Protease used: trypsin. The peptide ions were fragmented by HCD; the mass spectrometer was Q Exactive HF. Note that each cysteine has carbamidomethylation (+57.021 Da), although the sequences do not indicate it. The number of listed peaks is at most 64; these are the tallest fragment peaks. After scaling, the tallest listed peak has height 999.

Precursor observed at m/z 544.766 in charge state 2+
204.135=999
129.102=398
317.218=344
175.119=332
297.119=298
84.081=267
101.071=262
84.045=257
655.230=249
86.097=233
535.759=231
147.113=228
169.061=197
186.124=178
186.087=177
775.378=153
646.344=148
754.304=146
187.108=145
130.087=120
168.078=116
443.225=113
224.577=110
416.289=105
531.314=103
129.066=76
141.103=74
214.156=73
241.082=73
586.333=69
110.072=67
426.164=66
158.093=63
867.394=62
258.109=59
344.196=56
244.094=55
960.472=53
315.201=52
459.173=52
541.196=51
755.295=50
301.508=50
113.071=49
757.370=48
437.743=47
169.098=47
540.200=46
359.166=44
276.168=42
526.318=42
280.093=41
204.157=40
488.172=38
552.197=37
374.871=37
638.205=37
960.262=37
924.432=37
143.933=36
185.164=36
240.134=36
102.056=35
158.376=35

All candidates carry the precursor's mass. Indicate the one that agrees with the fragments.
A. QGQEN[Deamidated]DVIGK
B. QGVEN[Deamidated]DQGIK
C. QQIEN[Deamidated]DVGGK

QGQEN[Deamidated]DVIGK (A).

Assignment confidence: 0.99
Ion assignments:
y(2): 204.135
y(1)-H2O: 129.102
y(3): 317.218
b(3)-NH3: 297.119
K-NH3 immonium: 84.081
a(1): 101.071
E-H2O immonium: 84.045
b(6)-H2O: 655.230
L/I immonium: 86.097
prec-H2O(2+): 535.759
y(1): 147.113
b(2)-NH3: 169.061
y(2)-H2O: 186.124
b(2): 186.087
y(7): 775.378
y(6): 646.344
b(7)-H2O: 754.304
y(2)-NH3: 187.108
y(1)-NH3: 130.087
b(2)-H2O: 168.078
y(8)-H2O(2+): 443.225
y(4): 416.289
y(5): 531.314
b(4)-NH3: 426.164
a(2): 158.093
b(8)-H2O: 867.394
int. QE: 258.109
y(9): 960.472
int. EN[Deamidated]DV: 459.173
b(5)-NH3: 541.196
b(7)-NH3: 755.295
y(7)-H2O: 757.370
b(5)-H2O: 540.200
E immonium: 102.056